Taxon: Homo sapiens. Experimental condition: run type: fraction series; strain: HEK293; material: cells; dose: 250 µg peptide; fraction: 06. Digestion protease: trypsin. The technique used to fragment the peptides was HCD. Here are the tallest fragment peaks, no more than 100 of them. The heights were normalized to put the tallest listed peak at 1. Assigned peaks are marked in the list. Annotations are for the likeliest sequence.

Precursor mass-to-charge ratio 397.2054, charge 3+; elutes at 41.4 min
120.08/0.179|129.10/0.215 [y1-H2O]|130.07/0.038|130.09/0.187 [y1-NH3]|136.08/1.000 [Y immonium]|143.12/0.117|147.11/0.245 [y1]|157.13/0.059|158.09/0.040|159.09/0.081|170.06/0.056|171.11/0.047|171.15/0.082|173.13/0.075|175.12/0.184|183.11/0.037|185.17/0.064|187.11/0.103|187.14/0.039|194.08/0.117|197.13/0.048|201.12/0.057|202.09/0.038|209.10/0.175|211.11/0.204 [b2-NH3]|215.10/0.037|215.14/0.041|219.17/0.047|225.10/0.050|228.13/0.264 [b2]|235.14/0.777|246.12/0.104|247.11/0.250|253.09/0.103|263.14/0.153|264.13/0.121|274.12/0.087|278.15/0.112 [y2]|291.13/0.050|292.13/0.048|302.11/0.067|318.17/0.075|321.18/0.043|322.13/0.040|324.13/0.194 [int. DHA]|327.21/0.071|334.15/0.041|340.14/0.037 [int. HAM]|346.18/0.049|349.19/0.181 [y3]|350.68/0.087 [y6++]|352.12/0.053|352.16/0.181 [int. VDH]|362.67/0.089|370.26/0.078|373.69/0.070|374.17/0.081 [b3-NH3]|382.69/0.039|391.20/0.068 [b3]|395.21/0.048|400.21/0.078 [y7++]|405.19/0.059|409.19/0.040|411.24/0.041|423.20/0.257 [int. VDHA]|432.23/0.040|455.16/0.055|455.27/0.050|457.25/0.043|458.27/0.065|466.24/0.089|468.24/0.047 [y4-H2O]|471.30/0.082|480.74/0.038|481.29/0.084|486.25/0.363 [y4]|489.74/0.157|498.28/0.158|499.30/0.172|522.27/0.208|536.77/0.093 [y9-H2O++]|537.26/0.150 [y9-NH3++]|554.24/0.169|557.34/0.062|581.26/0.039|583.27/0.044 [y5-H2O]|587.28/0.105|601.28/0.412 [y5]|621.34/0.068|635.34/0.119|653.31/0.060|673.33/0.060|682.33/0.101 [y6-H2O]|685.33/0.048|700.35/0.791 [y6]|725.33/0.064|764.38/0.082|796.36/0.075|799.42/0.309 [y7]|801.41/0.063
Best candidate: VQYVVDHAMK
ID confidence: 99%
Chemical formula: C53H84N14O15S | Calculated mass: 1188.5961 Da | Precursor error: -1.5 ppm | Explained intensity: 46% | Protein: Anaphase-promoting complex subunit 1 (ANAPC1, Q9H1A4) | Protein positions: 236-245 | Organism: Homo sapiens